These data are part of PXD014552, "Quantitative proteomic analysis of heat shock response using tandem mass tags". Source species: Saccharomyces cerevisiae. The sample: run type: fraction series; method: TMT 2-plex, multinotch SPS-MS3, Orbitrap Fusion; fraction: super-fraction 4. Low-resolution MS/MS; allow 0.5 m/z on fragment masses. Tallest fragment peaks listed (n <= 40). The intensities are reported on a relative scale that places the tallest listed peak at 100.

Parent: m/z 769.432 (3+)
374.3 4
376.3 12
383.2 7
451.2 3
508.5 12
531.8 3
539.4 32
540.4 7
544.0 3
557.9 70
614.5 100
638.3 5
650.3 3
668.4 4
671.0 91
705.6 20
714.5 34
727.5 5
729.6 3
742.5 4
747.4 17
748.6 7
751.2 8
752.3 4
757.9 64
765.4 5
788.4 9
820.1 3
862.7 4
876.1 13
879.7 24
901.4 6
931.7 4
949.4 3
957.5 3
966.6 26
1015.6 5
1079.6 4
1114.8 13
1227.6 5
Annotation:
m/z 376.3: y1 +K(tmt)
m/z 539.4: y2 +Y
m/z 668.4: y3 +E
m/z 765.4: y4 +P
m/z 383.2: y4^2
m/z 879.7: y5 +N
m/z 966.6: y6 +S
m/z 1079.6: y7 +L
m/z 788.4: b5
m/z 901.4: b6 +L
m/z 1015.6: b7 +N
m/z 508.5: b7^2
m/z 1114.8: b8 +V
m/z 557.9: b8^2
m/z 1227.6: b9 +L
m/z 614.5: b9^2
m/z 671.0: b10^2 +L
m/z 714.5: b11^2 +S
m/z 820.1: b13^2 +NP
m/z 650.3: y3-H2O
m/z 747.4: y4-H2O
m/z 751.2: y11-H2O^2
m/z 705.6: b11-H2O^2
m/z 748.6: y4-H2O 13C
Candidates:
1. (tmt)-IC(cam)DAVLNVLLSNPEYK(tmt), 99%
Modified residues: a TMT 6/10/11-plex tag on the N-terminus, carbamidomethylation on C2 and a TMT 6/10/11-plex tag on K16
Calculated monoisotopic mass: 2305.2757 Da
Intensity explained: 79%
Source protein: Elongator complex protein 1 (IKI3, Q06706)
Position in protein: 858-873
Protein's organism: Saccharomyces cerevisiae
Neutral mass: 2305.274 Da
Order not fixed by the main ion series: I1-V5